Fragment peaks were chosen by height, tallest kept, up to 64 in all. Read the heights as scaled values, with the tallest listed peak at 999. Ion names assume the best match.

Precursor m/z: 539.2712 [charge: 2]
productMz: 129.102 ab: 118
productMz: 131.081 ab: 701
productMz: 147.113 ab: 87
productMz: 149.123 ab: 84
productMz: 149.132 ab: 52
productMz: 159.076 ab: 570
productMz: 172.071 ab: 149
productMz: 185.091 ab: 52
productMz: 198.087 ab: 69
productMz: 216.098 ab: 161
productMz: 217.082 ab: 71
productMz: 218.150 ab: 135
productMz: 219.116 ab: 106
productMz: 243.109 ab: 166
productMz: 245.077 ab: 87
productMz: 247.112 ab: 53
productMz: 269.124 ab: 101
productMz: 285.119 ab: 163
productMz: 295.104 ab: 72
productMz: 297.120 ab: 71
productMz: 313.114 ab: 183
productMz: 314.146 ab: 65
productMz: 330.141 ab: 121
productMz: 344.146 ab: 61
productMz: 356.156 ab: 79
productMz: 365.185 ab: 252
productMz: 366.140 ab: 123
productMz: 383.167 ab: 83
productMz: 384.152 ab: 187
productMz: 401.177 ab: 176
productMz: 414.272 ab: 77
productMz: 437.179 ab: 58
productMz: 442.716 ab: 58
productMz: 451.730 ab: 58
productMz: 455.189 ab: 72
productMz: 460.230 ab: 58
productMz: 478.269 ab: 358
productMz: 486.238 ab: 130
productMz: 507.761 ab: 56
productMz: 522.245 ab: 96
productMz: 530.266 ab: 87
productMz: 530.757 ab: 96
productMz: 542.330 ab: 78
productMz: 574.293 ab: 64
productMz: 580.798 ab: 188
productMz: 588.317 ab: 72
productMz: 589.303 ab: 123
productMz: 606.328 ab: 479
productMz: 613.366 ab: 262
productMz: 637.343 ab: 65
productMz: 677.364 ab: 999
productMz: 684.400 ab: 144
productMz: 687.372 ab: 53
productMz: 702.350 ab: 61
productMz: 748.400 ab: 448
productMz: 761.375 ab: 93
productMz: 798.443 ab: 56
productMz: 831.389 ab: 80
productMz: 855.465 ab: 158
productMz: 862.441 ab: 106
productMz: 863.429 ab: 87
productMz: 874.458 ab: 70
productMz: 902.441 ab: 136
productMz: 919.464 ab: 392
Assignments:
147.113 y1+ +K
218.150 y2+ +A
365.185 y3+ +M[+15.9949]
478.269 y4+ +L
606.328 y5+ +Q
677.364 y6+ +A
748.400 y7+ +A
862.441 y8+ +N
919.464 y9+ +G
159.076 b2+ +SA
216.098 b3+ +G
330.141 b4+ +N
401.177 b5+ +A
129.102 y1-H2O+
414.272 y4-CH4SO+
542.330 y5-CH4SO+
589.303 y5-NH3+
613.366 y6-CH4SO+
684.400 y7-CH4SO+
798.443 y8-CH4SO+
855.465 y9-CH4SO+
902.441 y9-NH3+
198.087 b3-H2O+
313.114 b4-NH3+
383.167 b5-H2O+
384.152 b5-NH3+
455.189 b6-NH3+
131.081 a2+
530.266 p-H2O++
530.757 p-NH3++
172.071 int. GN
243.109 int. AGN
314.146 int. AGNA
Best candidate: SAGNAAQLM[+15.9949]AK (99%)
Mods: oxidation on M9; Precursor mass error: -0.6 ppm; Intensity explained: 74%; Backbone bonds with an ion: 9 of 10; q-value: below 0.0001; Observed mass: 1076.528 Da; Residues the ladder does not order: S1-A2

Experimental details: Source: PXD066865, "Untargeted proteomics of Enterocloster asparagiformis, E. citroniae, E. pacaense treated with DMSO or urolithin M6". Conditions of this sample: material: cell lysate; treatment: vehicle (DMSO); time: 4 h. Digestion protease: trypsin. The instrument used was Orbitrap Fusion.